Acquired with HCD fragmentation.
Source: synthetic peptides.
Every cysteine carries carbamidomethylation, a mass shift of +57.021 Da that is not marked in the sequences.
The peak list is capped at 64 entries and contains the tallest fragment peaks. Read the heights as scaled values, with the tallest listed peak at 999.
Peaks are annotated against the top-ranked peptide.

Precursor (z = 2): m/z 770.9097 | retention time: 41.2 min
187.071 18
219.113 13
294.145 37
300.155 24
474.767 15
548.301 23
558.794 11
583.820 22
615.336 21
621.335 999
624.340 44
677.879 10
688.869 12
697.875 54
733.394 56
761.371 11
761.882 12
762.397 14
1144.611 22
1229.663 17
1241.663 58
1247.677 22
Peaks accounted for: 294.145: y3+; 1144.611: y10+; 1241.663: y11+; 621.335: y11++; 677.879: y12++; 187.071: b2+; 300.155: b3+; 1247.677: b11+; 624.340: b11++; 697.875: b12++; 733.394: b13++; 558.794: b10-H2O++; 1229.663: b11-H2O+; 615.336: b11-H2O++; 688.869: b12-H2O++; 762.397: prec-NH3++; 219.113: int(FA)
ID: EGIPPDQQRLIFAG [fairly high]
Mods: none
Monoisotopic mass: 1539.8045 Da
Mass error: +0.2 ppm
Backbone bonds with an ion: 6 of 13
Neutral mass: 1539.805 Da
Residues the ladder does not order: E1-G2, P5-I11